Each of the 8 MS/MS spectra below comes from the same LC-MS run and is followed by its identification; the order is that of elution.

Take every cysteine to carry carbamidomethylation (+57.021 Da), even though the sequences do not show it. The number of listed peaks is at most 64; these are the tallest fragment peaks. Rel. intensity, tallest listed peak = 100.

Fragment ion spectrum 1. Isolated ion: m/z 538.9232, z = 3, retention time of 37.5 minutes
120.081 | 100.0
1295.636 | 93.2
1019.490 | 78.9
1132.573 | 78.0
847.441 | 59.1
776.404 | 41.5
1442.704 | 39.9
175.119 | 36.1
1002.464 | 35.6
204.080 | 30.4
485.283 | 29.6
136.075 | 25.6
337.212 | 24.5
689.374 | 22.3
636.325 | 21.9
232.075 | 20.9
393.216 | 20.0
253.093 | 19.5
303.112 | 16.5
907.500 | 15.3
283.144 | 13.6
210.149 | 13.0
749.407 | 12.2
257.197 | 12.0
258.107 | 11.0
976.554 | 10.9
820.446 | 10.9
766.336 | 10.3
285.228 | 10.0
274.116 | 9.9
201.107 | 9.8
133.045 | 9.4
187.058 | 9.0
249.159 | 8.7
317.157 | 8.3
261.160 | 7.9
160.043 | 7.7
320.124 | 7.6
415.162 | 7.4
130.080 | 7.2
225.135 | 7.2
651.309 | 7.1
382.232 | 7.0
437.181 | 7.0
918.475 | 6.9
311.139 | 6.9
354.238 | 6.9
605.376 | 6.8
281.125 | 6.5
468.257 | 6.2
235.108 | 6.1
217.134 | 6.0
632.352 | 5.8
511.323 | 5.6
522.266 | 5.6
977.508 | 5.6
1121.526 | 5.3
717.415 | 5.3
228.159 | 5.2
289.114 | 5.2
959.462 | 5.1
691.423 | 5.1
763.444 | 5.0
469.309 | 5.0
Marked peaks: 175.119: y1 +R, 522.266: y4 +AFE, 651.309: y5 +E, 766.336: y6 +D, 1019.490: y8 +PR, 1132.573: y9 +I, 1295.636: y10 +Y, 1442.704: y11 +F, 320.124: b3 +GDF, 317.157: y5-H2O^2, 1002.464: y8-NH3, 283.144: int. FY-CO, 311.139: int. FY, 120.081: immonium F, 136.075: immonium Y
Candidate sequences:
1) GDFYIPRDEAFER (prob. 0.99)
Mods: none | Precursor mass error: +0.2 ppm | Bond coverage: 8 of 12 | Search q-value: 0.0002

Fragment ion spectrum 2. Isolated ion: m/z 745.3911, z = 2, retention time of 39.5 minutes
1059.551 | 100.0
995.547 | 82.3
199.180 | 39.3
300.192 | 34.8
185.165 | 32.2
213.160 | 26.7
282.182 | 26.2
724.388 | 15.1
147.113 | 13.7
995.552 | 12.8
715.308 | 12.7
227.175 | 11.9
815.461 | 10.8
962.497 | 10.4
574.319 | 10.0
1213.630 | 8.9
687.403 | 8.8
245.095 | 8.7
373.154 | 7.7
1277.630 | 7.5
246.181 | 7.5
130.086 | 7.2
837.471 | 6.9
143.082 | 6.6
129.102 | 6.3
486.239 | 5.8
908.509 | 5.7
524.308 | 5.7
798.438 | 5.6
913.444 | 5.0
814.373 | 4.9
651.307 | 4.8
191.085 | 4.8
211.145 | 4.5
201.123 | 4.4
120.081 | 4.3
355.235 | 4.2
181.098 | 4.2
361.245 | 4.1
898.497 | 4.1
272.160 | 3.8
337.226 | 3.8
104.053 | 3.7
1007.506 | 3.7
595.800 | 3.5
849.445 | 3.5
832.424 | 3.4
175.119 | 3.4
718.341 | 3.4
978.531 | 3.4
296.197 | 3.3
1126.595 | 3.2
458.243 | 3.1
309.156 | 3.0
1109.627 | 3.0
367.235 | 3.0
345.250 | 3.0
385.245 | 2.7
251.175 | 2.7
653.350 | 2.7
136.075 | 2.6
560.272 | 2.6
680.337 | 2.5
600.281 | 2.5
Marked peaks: 147.113: y1 +K, 246.181: y2 +V, 345.250: y3 +V, 574.319: y5 +ND, 687.403: y6 +I, 815.461: y7 +Q, 962.497: y8 +M(ox), 1059.551: y9 +P, 595.800: y10^2 +M, 1277.630: y11 +S, 213.160: b2 +VL, 300.192: b3 +S, 129.102: y1-H2O, 130.086: y1-NH3, 798.438: y7-NH3, 898.497: y8-CH4SO, 995.552: y9-CH4SO, 1126.595: y10-CH4SO, 1213.630: y11-CH4SO, 282.182: b3-H2O, 185.165: a2, 201.123: int. LS, 245.095: int. PM(ox), 373.154: int. PM(ox)Q, 486.239: int. PM(ox)QI, 600.281: int. PM(ox)QIN, 715.308: int. PM(ox)QIND, 104.053: immonium M
Candidate sequences:
1) VLSMPM(ox)QINDVVK (prob. 0.99)
Mods: oxidation on M6 | Precursor mass error: -0.3 ppm | Bond coverage: 10 of 12 | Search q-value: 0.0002

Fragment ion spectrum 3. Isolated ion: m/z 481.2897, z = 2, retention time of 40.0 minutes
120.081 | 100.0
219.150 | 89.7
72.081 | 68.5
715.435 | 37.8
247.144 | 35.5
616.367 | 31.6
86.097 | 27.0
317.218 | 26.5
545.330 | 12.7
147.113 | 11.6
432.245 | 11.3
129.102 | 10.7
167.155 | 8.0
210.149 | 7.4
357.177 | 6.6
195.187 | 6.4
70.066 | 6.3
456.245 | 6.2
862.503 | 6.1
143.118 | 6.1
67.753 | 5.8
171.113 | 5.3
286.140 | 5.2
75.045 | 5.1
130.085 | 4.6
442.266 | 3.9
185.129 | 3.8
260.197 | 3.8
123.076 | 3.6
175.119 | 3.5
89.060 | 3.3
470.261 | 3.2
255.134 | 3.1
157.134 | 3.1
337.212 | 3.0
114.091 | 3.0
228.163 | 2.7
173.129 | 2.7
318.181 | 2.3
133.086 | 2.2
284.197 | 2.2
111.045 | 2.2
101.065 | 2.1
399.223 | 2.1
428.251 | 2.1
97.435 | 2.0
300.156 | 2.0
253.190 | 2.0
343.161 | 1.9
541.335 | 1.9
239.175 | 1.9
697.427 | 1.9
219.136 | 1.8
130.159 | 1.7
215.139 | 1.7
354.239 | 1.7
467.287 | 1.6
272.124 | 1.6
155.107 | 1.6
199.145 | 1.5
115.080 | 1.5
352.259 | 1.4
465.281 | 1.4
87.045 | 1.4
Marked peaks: 147.113: y1 +K, 260.197: y2 +L, 317.218: y3 +G, 432.245: y4 +D, 545.330: y5 +L, 616.367: y6 +A, 715.435: y7 +V, 862.503: y8 +F, 247.144: b2 +VF, 129.102: y1-H2O, 130.085: y1-NH3, 697.427: y7-H2O, 219.150: a2, 143.118: int. VA-CO, 157.134: int. AL-CO, 171.113: int. VA, 185.129: int. AL, 284.197: int. VAL, 286.140: int. LDG, 300.156: int. ALD, 318.181: int. FVA, 357.177: int. ALDG, 399.223: int. VALD, 72.081: immonium V, 86.097: immonium L/I, 120.081: immonium F
Candidate sequences:
1) VFVALDGLK (prob. 0.99)
Mods: none | Precursor mass error: +0.4 ppm | Bond coverage: 8 of 8 | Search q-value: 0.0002

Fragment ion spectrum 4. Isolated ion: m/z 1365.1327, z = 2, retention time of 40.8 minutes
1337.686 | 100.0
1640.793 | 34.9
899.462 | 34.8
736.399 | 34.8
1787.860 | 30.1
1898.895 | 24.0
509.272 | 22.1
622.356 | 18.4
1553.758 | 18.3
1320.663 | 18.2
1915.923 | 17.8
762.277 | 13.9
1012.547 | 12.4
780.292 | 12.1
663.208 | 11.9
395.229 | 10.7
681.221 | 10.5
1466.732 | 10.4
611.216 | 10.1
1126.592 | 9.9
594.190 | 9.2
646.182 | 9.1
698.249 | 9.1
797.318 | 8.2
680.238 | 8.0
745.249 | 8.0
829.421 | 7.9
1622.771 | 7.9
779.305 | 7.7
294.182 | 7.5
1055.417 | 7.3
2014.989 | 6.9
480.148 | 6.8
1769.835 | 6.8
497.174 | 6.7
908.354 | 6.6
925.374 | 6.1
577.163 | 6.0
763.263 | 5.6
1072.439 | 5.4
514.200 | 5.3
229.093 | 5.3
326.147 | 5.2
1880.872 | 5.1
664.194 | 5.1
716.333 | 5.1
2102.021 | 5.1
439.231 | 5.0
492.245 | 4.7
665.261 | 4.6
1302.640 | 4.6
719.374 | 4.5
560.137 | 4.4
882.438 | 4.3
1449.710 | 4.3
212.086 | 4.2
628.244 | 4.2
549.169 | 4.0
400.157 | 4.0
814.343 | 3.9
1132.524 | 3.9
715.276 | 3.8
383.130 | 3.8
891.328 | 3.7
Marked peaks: 294.182: y2 +FK, 395.229: y3 +T, 509.272: y4 +N, 622.356: y5 +L, 736.399: y6 +N, 899.462: y7 +Y, 1012.547: y8 +L, 1126.592: y9 +N, 1337.686: y11 +PN, 1466.732: y12 +E, 1553.758: y13 +S, 1640.793: y14 +S, 1787.860: y15 +F, 1915.923: y16 +Q, 2014.989: y17 +V, 2102.021: y18 +S, 400.157: b4, 514.200: b5 +N, 628.244: b6 +N, 715.276: b7 +S, 814.343: b8 +V, 492.245: y4-NH3, 719.374: y6-NH3, 882.438: y7-NH3, 1320.663: y11-NH3, 1449.710: y12-NH3, 1622.771: y14-H2O, 1769.835: y15-H2O, 1898.895: y16-NH3, 383.130: b4-NH3, 497.174: b5-NH3, 611.216: b6-NH3, 698.249: b7-NH3, 797.318: b8-NH3, 925.374: b9-NH3, 1072.439: b10-NH3, 229.093: int. NN, 326.147: int. PNN, 439.231: int. PNNL, 716.333: int. PNNLYN
Candidate sequences:
1) NGNNNNSVQFSSEPNNLYNLNTFK (prob. 0.99)
Mods: none | Precursor mass error: +1.1 ppm | Bond coverage: 18 of 23 | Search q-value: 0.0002

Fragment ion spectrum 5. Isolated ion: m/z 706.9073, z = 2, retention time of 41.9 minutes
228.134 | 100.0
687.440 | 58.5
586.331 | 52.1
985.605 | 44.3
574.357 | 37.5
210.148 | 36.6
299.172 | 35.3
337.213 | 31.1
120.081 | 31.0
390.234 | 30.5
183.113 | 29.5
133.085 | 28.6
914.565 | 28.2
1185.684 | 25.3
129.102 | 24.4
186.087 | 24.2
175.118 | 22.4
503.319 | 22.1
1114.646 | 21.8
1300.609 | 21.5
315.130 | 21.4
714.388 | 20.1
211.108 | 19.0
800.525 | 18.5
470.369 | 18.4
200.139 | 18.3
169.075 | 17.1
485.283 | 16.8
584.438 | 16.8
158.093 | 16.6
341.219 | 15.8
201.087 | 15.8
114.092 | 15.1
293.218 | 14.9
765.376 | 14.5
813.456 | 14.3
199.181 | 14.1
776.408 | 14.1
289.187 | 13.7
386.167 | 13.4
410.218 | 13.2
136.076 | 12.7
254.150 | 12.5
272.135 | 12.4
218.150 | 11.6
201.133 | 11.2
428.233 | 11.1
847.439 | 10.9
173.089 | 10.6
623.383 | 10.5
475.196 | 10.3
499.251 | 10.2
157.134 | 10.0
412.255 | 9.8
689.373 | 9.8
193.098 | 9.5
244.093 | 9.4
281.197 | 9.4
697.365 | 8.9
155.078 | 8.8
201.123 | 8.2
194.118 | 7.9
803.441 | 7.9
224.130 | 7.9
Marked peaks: 218.150: y2 +AK, 289.187: y3 +A, 390.234: y4 +T, 503.319: y5 +L, 574.357: y6 +A, 687.440: y7 +L, 800.525: y8 +I, 914.565: y9 +N, 985.605: y10 +A, 1114.646: y11 +E, 1185.684: y12 +A, 228.134: b2 +IN, 299.172: b3 +A, 499.251: b5 +EA, 129.102: y1-H2O, 201.123: y2-NH3, 211.108: b2-NH3, 200.139: a2, 315.130: int. NAE, 341.219: int. NIL, 386.167: int. NAEA, 412.255: int. ANIL
Candidate sequences:
1) INAEANILALTAAK (prob. 0.99)
Mods: none | Precursor mass error: -2.4 ppm | Bond coverage: 11 of 13 | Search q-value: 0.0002

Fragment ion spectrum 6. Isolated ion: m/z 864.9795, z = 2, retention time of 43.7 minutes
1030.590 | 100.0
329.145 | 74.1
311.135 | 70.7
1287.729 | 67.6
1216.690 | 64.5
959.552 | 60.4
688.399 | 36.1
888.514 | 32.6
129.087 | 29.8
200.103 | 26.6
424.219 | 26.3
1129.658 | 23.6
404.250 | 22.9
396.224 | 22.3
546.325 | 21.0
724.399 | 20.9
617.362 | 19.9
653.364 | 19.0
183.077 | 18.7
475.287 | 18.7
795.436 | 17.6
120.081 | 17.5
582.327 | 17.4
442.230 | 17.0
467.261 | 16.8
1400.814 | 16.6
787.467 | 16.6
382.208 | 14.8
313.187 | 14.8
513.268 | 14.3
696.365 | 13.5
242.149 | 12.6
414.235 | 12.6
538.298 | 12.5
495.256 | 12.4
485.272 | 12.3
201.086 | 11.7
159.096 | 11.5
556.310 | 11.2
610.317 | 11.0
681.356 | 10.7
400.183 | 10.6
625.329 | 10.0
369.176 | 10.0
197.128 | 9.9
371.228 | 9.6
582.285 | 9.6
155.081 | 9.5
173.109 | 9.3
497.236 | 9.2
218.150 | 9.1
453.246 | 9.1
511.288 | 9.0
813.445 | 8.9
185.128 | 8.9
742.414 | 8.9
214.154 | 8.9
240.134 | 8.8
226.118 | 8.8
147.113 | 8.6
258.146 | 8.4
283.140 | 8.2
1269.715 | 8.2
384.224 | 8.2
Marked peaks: 147.113: y1 +K, 218.150: y2 +A, 404.250: y4 +SV, 475.287: y5 +A, 546.325: y6 +A, 617.362: y7 +A, 688.399: y8 +A, 787.467: y9 +V, 888.514: y10 +T, 959.552: y11 +A, 1030.590: y12 +A, 1129.658: y13 +V, 1216.690: y14 +S, 1287.729: y15 +A, 1400.814: y16 +I, 201.086: b2 +EA, 329.145: b3 +Q, 442.230: b4 +I, 513.268: b5 +A, 1269.715: y15-H2O, 183.077: b2-H2O, 311.135: b3-H2O, 424.219: b4-H2O, 495.256: b5-H2O, 582.285: b6-H2O, 681.356: b7-H2O, 414.235: a4, 485.272: a5, 185.128: int. IA, 200.103: int. AQ, 214.154: int. QI-CO, 240.134: int. ASV-H2O, 242.149: int. QI, 258.146: int. ASV, 313.187: int. AQI, 371.228: int. IASV, 384.224: int. AQIA
Candidate sequences:
1) EAQIASVAATVAAAASVAK (prob. 0.99)
Mods: none | Precursor mass error: +1.6 ppm | Bond coverage: 16 of 18 | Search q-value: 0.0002

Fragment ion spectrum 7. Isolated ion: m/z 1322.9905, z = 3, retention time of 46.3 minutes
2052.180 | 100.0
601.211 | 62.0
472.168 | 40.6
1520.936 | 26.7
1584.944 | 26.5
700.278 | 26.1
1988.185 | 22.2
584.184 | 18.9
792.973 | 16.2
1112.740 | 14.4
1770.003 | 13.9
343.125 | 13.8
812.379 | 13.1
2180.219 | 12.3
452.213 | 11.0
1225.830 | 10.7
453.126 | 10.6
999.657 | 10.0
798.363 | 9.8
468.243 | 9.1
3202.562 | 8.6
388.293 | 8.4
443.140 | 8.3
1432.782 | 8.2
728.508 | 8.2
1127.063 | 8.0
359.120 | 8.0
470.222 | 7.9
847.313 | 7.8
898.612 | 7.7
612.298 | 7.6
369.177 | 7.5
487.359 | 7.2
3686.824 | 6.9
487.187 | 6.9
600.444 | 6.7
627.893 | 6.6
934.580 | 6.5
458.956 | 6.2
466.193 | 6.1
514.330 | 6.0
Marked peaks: 388.293: y3 +LKK, 487.359: y4 +V, 600.444: y5 +I, 728.508: y6 +Q, 898.612: y8 +GL, 999.657: y9 +T, 1112.740: y10 +L, 1225.830: y11 +I, 1584.944: y14 +PM(ox)D, 792.973: y14^2, 2052.180: y19, 343.125: b3 +(ac)-ADN, 472.168: b4 +E, 601.211: b5 +E, 700.278: b6 +V, 847.313: b7 +M(ox), 1520.936: y14-CH4SO, 1988.185: y19-CH4SO, 584.184: b5-NH3, 359.120: int. DNE, 369.177: int. APAE, 468.243: int. PALGE, 470.222: int. PAEAT
Candidate sequences:
1) (ac)-ADNEEVM(ox)ADAPAEATAAAEPALGEPM(ox)DILTGLQIVLKK (prob. 0.90)
Mods: acetylation on the N-terminus, oxidation on M7 and oxidation on M26 | Precursor mass error: +0.2 ppm | Bond coverage: 15 of 37 | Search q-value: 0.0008

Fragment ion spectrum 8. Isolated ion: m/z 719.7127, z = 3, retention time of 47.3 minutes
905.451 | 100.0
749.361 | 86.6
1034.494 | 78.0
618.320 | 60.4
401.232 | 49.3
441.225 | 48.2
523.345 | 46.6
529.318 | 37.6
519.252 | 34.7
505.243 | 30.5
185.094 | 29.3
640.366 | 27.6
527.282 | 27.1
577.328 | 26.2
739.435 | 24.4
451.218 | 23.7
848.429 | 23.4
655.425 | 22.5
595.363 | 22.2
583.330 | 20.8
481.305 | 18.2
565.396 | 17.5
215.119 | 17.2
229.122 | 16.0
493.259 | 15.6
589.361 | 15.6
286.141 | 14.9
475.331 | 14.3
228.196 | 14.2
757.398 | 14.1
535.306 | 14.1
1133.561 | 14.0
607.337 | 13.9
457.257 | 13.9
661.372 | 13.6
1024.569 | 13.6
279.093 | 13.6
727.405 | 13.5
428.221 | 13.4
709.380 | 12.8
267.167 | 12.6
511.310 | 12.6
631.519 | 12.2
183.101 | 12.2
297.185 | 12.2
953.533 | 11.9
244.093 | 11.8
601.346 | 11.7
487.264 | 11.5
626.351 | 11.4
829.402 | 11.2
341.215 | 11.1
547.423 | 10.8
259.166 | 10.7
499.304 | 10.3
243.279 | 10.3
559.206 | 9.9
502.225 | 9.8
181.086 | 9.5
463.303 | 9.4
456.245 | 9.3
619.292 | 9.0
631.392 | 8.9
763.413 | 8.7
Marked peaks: 519.252: y4, 618.320: y5 +V, 749.361: y6 +M, 848.429: y7 +V, 905.451: y8 +G, 1034.494: y9 +E, 1133.561: y10 +V, 527.282: b6, 640.366: b7 +L, 739.435: b8 +V, 953.533: b10 +VD, 1024.569: b11 +A, 502.225: y4-NH3, 244.093: int. ADG, 286.141: int. VDA
Candidate sequences:
1) LADGAVLVVDAVEGVMVNTER (prob. 0.99)
Mods: none | Precursor mass error: +0.7 ppm | Bond coverage: 11 of 20 | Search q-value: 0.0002

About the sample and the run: The study examines the role of acylamino acid-releasing enzymes (AARE), proteases acting on oxidized proteins, in plant ageing in the moss Physcomitrella and in Arabidopsis. Proteomics here covers immunoprecipitations of Citrine-tagged PpAARE isoforms from Physcomitrella protonema to identify the tagged protein and its interaction partners, including other AARE isoforms. Protonema extracts; anti-GFP (GFP-Trap) immunoprecipitation of Citrine-tagged AARE; SDS-PAGE band excision or on-bead trypsin digestion, C18 StageTips; nanoLC-MS/MS on Orbitrap Q Exactive Plus; Mascot and MaxQuant label-free quantification. Sample details: organism: Physcomitrella patens. Proteins were cut into peptides with trypsin.